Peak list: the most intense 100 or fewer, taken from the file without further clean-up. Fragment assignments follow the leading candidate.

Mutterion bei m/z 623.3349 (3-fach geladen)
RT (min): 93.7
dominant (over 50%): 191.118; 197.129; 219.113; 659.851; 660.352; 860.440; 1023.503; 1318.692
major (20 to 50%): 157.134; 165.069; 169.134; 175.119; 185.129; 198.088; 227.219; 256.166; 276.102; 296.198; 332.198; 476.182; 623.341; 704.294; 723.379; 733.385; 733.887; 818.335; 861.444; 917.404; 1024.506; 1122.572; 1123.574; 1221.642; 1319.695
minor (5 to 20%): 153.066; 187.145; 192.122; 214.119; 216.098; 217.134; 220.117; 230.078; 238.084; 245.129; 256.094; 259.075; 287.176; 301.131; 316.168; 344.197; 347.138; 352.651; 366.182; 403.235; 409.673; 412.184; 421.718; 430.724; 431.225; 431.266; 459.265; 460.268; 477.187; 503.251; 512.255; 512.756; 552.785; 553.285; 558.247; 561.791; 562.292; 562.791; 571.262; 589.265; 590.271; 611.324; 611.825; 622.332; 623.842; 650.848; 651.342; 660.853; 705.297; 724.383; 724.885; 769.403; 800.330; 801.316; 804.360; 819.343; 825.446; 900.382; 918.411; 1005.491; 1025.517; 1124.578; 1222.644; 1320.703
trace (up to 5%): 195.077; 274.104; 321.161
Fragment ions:
- y1 +R, 175.119
- y4 +NGI, 459.265
- y6 +TY, 723.379
- y7 +H, 860.440
- y7++, 430.724
- y8 +Y, 1023.503
- y8++, 512.255
- y9 +V, 1122.572
- y9++, 561.791
- y10 +V, 1221.642
- y10++, 611.324
- y11 +P, 1318.692
- y11++, 659.851
- y12++ +F, 733.385
- y14++ +LA, 825.446
- b2 +FA, 219.113
- b3 +L, 332.198
- b4 +A, 403.235
- y7-H2O++, 421.718
- y8-H2O, 1005.491
- y8-H2O++, 503.251
- y9-H2O++, 552.785
- y11-H2O++, 650.848
- y11-NH3++, 651.342
- a2, 191.118
- int(AL-CO), 157.134
- int(PV-CO), 169.134
- int(AL), 185.129
- int(PV), 197.129
- int(FP-CO), 217.134
- int(FP), 245.129
- int(ALA), 256.166
- int(PVV), 296.198
- int(YH), 301.131
- int(AFP), 316.168
- int(FPV), 344.197
- a2 iso1, 192.122
- b2 iso1, 220.117
- y7++ iso1, 431.225
- y4 iso1, 460.268
- y8++ iso1, 512.756
- y9-H2O++ iso1, 553.285
- y9++ iso1, 562.292
- y9++ iso2, 562.791
- y10++ iso1, 611.825
- y11++ iso1, 660.352
- y11++ iso2, 660.853
- y6 iso1, 724.383
- y12++ iso1, 733.887
- y7 iso1, 861.444
- y8 iso1, 1024.506
- y8 iso2, 1025.517
- y9 iso1, 1123.574
- y9 iso2, 1124.578
- y10 iso1, 1222.644
- y11 iso1, 1319.695
- y11 iso2, 1320.703
Rank 1: FALAFPVVYHTYNGIR
Estimated confidence: 0.99
PTMs: none
Chemical formula: C91H130N22O21
Mass error: +2.6 ppm
Matched intensity: 72%
Cleavages seen: 11 of 15
Source protein: Succinate dehydrogenase cytochrome b560 subunit, mitochondrial (sdhc, B0S5Q2)
Location: 118-133
Protein's organism: Danio rerio
Precursor neutral mass: 1866.983 Da
Stretches of unproven order: F1-A2, T11-Y12, N13-I15

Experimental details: Derived from Danio rerio. The proteins underwent trypsin digestion. Peptides were fragmented with HCD.